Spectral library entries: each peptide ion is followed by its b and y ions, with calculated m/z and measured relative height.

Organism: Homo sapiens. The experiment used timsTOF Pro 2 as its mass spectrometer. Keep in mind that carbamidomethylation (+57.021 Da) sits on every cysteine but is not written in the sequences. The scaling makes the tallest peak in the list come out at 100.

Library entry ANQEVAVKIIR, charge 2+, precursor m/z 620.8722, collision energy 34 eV
- 288.203 ... 88 (y2)
- 314.146 ... 84 (b3)
- 401.287 ... 92 (y3)
- 443.188 ... 77 (b4)
- 529.382 ... 17 (y4)
- 542.257 ... 52 (b5)
- 628.450 ... 88 (y5)
- 699.488 ... 100 (y6)
- 798.556 ... 97 (y7)
- 927.599 ... 84 (y8)
- 1055.657 ... 33 (y9)

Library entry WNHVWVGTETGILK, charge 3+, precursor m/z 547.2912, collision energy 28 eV
- 269.132 ... 71 (b4^2)
- 362.172 ... 38 (b5^2)
- 411.706 ... 35 (b6^2)
- 430.302 ... 35 (y4)
- 438.188 ... 71 (b3)
- 531.350 ... 95 (y5)
- 537.257 ... 16 (b4)
- 660.393 ... 100 (y6)
- 670.372 ... 33 (y12^2)
- 723.336 ... 35 (b5)
- 761.440 ... 71 (y7)
- 818.462 ... 86 (y8)
- 879.426 ... 16 (b7)
- 917.530 ... 43 (y9)
- 980.474 ... 70 (b8)
- 1103.609 ... 21 (y10)
- 1380.670 ... 41 (b12)

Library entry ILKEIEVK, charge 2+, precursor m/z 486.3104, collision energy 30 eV
- 246.181 ... 22 (y2)
- 375.224 ... 18 (y3)
- 484.313 ... 9 (b4)
- 488.308 ... 55 (y4)
- 617.350 ... 9 (y5)
- 726.440 ... 58 (b6)
- 745.445 ... 100 (y6)
- 858.529 ... 47 (y7)

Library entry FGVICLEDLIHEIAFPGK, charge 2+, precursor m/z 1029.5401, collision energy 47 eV
- 301.187 ... 100 (y3)
- 448.255 ... 29 (y4)
- 690.364 ... 65 (b6)
- 1011.562 ... 29 (y9)
- 1368.716 ... 28 (y12)
- 1610.825 ... 15 (b14)

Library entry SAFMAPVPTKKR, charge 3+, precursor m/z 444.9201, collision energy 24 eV
- 303.214 ... 94 (y2)
- 306.145 ... 36 (b3)
- 315.208 ... 83 (y5^2)
- 413.269 ... 74 (y7^2)
- 431.309 ... 47 (y3)
- 437.185 ... 70 (b4)
- 448.787 ... 91 (y8^2)
- 508.222 ... 14 (b5)
- 514.308 ... 37 (y9^2)
- 532.357 ... 76 (y4)
- 587.842 ... 100 (y10^2)
- 623.360 ... 51 (y11^2)
- 629.409 ... 93 (y5)
- 728.478 ... 37 (y6)
- 825.531 ... 84 (y7)
- 896.568 ... 66 (y8)

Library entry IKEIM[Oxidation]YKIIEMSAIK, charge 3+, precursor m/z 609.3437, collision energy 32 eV
- 371.229 ... 90 (b3)
- 396.220 ... 56 (y7^2)
- 452.762 ... 88 (y8^2)
- 484.313 ... 24 (b4)
- 518.299 ... 72 (b8^2)
- 574.841 ... 12 (b9^2)
- 678.349 ... 26 (y6)
- 728.401 ... 51 (y12^2)
- 783.917 ... 41 (b13^2)
- 791.433 ... 64 (y7)
- 792.922 ... 100 (y13^2)
- 794.412 ... 60 (b6)
- 856.970 ... 34 (y14^2)
- 1035.591 ... 70 (b8)

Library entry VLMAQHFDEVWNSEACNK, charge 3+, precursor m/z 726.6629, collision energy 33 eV
- 421.186 ... 48 (y3)
- 492.223 ... 59 (y4)
- 504.714 ... 29 (y8^2)
- 536.250 ... 26 (b9^2)
- 621.266 ... 16 (y5)
- 678.824 ... 46 (b11^2)
- 680.355 ... 26 (b6)
- 708.298 ... 80 (y6)
- 818.346 ... 100 (y13^2)
- 822.341 ... 12 (y7)
- 917.894 ... 62 (y15^2)
- 942.450 ... 58 (b8)
- 983.415 ... 15 (y16^2)
- 1008.420 ... 12 (y8)
- 1071.493 ... 33 (b9)
- 1170.561 ... 66 (b10)

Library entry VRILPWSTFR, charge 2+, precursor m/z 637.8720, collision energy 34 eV
- 322.187 ... 100 (y2)
- 369.261 ... 20 (b3)
- 482.345 ... 84 (b4)
- 510.267 ... 20 (y4)
- 579.398 ... 55 (b5)
- 765.477 ... 49 (b6)
- 793.399 ... 78 (y6)
- 852.509 ... 22 (b7)
- 906.483 ... 67 (y7)
- 1019.567 ... 20 (y8)
- 1100.625 ... 88 (b9)

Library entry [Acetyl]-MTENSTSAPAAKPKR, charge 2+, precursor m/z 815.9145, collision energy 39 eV
- 275.106 ... 100 (b2)
- 400.267 ... 67 (y3)
- 518.192 ... 29 (b4)
- 528.362 ... 37 (y4)
- 599.399 ... 16 (y5)
- 605.224 ... 95 (b5)
- 706.271 ... 13 (b6)
- 767.489 ... 30 (y7)
- 838.526 ... 44 (y8)
- 925.558 ... 24 (y9)
- 1026.605 ... 52 (y10)
- 1113.637 ... 55 (y11)
- 1227.680 ... 73 (y12)
- 1356.723 ... 46 (y13)

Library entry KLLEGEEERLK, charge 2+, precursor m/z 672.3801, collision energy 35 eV
- 242.186 ... 18 (b2)
- 355.270 ... 7 (b3)
- 416.298 ... 7 (y3)
- 484.313 ... 53 (b4)
- 545.341 ... 25 (y4)
- 670.377 ... 15 (b6)
- 674.383 ... 15 (y5)
- 803.426 ... 33 (y6)
- 860.447 ... 100 (y7)
- 989.490 ... 7 (y8)
- 1102.574 ... 24 (y9)
- 1215.658 ... 16 (y10)

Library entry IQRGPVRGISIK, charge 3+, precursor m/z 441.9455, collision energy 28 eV
- 276.666 ... 23 (b5^2)
- 347.229 ... 18 (y3)
- 398.251 ... 31 (b3)
- 432.762 ... 23 (b8^2)
- 455.272 ... 43 (b4)
- 489.304 ... 25 (b9^2)
- 532.820 ... 100 (b10^2)
- 541.843 ... 8 (y10^2)
- 552.325 ... 32 (b5)
- 589.362 ... 19 (b11^2)
- 605.873 ... 25 (y11^2)
- 651.394 ... 33 (b6)
- 772.504 ... 26 (y7)
- 926.578 ... 27 (y9)
- 977.600 ... 8 (b9)
- 1064.632 ... 16 (b10)

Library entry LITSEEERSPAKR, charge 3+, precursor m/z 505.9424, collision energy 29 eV
- 357.722 ... 24 (y6^2)
- 422.243 ... 22 (y7^2)
- 486.765 ... 14 (y8^2)
- 551.286 ... 7 (y9^2)
- 558.336 ... 10 (y5)
- 594.802 ... 29 (y10^2)
- 607.307 ... 3 (b11^2)
- 645.326 ... 100 (y11^2)
- 701.868 ... 13 (y12^2)
- 714.437 ... 9 (y6)